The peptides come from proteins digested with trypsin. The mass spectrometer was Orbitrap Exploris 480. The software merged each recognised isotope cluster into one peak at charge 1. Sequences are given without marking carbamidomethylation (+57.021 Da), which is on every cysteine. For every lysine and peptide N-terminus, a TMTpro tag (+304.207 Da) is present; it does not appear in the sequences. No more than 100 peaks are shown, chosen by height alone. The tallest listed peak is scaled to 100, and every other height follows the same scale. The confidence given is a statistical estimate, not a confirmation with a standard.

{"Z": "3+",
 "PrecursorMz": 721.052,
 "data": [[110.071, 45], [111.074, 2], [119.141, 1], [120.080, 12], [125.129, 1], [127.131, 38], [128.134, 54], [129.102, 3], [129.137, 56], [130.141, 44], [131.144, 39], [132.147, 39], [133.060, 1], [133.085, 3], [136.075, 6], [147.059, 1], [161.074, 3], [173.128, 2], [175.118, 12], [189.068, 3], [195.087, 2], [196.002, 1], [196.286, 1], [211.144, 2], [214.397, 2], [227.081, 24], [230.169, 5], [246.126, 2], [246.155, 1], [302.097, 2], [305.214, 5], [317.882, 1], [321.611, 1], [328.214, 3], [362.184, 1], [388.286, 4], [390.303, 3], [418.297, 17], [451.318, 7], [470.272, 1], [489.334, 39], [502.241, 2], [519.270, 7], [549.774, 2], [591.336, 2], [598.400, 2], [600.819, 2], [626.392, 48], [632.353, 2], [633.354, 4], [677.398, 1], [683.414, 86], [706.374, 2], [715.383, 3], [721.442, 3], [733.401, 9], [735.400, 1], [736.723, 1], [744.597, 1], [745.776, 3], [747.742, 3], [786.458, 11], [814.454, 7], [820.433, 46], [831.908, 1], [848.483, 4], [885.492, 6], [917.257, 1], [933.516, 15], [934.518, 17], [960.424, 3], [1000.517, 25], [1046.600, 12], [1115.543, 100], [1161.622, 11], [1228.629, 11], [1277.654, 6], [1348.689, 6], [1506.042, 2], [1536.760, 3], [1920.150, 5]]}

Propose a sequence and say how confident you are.
LAHGMADDLLSTLCIAR (very strong, 99%)

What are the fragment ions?
110.071 → imm(H)
111.074 → imm(H) 13C
127.131 → reporter ion
128.134 → reporter ion
129.137 → reporter ion
130.141 → reporter ion
131.144 → reporter ion
132.147 → reporter ion
161.074 → int GM-CO
175.118 → y1
189.068 → int GM
195.087 → int HG
246.155 → y2
302.097 → int ADD
305.214 → intact tag
390.303 → a1
418.297 → b1
489.334 → b2
502.241 → y4-NH3
519.270 → y4
598.400 → a3
626.392 → b3
632.353 → y5
683.414 → b4
733.401 → y6
786.458 → a5
814.454 → b5
820.433 → y7
885.492 → b6
933.516 → y8
1000.517 → b7
1046.600 → y9
1115.543 → b8
1161.622 → y10
1228.629 → b9

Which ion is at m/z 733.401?
The peak at m/z 733.401 is assigned to y6, which represents the last 6 residues (TLCIAR), charge 1+.

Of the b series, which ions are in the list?
b1, b2, b3, b4, b5, b6, b7, b8 and b9.